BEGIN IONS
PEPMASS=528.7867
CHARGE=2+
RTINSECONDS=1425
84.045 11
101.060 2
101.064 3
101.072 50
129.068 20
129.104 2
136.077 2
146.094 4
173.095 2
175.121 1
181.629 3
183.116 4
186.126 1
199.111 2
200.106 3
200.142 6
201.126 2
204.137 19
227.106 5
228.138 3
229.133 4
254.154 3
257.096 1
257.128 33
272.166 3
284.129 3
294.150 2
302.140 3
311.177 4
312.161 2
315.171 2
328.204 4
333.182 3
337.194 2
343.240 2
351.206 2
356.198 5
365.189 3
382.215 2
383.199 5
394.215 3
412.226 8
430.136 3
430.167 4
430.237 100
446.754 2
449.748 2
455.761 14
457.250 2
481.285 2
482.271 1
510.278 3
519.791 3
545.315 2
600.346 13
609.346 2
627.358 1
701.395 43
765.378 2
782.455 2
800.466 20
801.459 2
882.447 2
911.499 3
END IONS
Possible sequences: {"GAQVTAVPEGK": "99%"}
Modified residues: none; Formula: C45H77N13O16; Intensity explained: 87%; Precursor neutral mass: 1055.559 Da; Order not shown by the fragments: G1-A2, A6-V7, G10-K11
Peaks accounted for:
y2 +GK: 204.137
y3 +E: 333.182
y4 +P: 430.237
y6 +AV: 600.346
y7 +T: 701.395
y8 +V: 800.466
b2 +GA: 129.068
b3 +Q: 257.128
b4 +V: 356.198
b5 +T: 457.250
b7 +AV: 627.358
y1-H2O: 129.104
y2-H2O: 186.126
y3-H2O: 315.171
y4-H2O: 412.226
y8-H2O: 782.455
y9-NH3: 911.499
y9-H2O^2: 455.761
b6-H2O: 510.278
b7-H2O: 609.346
a2: 101.072
a3: 229.133
a4: 328.204
prec-H2O^2: 519.791
TA internal: 173.095
VT-H2O internal: 183.116
PE-CO internal: 199.111
AQ internal: 200.106
QV-CO internal: 200.142
VT internal: 201.126
PE internal: 227.106
QV internal: 228.138
VTA-H2O internal: 254.154
VTA internal: 272.166
PEG internal: 284.129
VPEG internal: 383.199
imm E-H2O: 84.045

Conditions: Sampled organism(s): Arabidopsis thaliana. Recorded for this sample: genotype: DCS3 overexpression (HA tag); treatment: immunoprecipitation bait DCS3 (HA tag). The proteins had been digested by trypsin. MS2 spectra: HCD, acquired on Orbitrap Fusion.